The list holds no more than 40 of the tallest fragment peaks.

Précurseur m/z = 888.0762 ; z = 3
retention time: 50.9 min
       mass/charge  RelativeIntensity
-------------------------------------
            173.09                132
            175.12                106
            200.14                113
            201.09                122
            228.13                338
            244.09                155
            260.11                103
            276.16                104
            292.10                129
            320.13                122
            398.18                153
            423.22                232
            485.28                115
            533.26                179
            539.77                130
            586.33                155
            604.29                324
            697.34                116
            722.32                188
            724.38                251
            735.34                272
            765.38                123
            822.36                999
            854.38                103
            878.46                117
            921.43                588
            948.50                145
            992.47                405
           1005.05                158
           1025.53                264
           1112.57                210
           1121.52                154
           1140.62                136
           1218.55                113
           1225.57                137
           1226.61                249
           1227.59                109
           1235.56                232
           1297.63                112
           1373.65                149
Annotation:
| m/z | ion |
|---|---|
| 276.16 | y2 +EK |
| 533.26 | y4 +EQ |
| 604.29 | y5 +A |
| 735.34 | y6 +M |
| 822.36 | y7 +S |
| 921.43 | y8 +V |
| 992.47 | y9 +A |
| 1121.52 | y10 +E |
| 1235.56 | y11 +N |
| 228.13 | b2 +IN |
| 724.38 | b6 |
| 1225.57 | b11 |
| 1218.55 | y11-NH3 |
| 200.14 | a2 |
| 173.09 | internal-AT |
| 201.09 | internal-EA |
| 244.09 | internal-NE |
| 398.18 | internal-NPW |
ID: INPWNVEATAEAMNEAVSMAEQEK 0.99
Elemental formula: C112H176N30O41S2
Bond coverage: 12 of 23
Precursor neutral mass: 2661.207 Da

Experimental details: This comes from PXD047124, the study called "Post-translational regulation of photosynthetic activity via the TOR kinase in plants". Source organism: Nicotiana benthamiana. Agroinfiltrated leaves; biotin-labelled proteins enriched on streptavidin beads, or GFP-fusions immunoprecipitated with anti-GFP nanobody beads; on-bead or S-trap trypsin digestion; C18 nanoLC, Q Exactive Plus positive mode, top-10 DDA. Recorded for this sample: material: leaf; treatment: AZD-8055 (TOR inhibitor); dose: 10 µM. The enzyme used for digestion was trypsin. Which fragmentation method? HCD.